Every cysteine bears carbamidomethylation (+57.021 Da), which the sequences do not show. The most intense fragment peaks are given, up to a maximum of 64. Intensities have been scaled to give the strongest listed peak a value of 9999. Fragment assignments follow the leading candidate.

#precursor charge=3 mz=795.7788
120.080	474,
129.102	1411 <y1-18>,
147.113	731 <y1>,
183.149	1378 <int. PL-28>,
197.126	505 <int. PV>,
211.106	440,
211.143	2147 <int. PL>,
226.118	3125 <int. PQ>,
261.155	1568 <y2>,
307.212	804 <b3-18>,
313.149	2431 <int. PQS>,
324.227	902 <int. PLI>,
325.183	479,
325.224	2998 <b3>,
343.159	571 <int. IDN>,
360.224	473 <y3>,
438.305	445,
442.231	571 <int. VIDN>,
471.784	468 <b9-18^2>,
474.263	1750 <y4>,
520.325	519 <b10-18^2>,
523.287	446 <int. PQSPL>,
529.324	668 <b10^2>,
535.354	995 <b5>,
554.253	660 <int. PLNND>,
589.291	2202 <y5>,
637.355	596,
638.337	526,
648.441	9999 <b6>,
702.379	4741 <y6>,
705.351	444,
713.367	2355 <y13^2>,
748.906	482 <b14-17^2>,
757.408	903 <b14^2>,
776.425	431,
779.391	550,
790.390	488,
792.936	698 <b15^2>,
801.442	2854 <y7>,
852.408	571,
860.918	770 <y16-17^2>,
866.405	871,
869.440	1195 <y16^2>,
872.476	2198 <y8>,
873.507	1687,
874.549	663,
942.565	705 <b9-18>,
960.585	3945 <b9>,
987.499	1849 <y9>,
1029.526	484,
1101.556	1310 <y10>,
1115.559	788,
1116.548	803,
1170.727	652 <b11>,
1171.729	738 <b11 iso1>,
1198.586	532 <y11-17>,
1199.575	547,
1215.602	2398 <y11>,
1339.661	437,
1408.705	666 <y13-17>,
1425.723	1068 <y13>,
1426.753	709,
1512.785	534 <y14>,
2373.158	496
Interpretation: KPVPLIPQSPLNNDAVIDNVNK
Assignment confidence: secure
Not ruled out: none close
Modified residues: none | Precursor error: +3.4 ppm | Matched intensity: 84% | Bonds covered: 17 of 21 | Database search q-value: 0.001 | Taxon: Caenorhabditis elegans | Specificity: one end was not made by the enzyme | Order taken from the database: K1-V3, P4-L5, P7-Q8

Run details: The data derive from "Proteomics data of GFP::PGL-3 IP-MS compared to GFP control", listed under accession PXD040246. Sample origin: Caenorhabditis elegans. Conditions of this sample: material: embryos; treatment: heat stress (26 °C); extract: GFP-Trap immunoprecipitation. Digested with trypsin. Instrument = Orbitrap Exploris 480; fragmentation = HCD.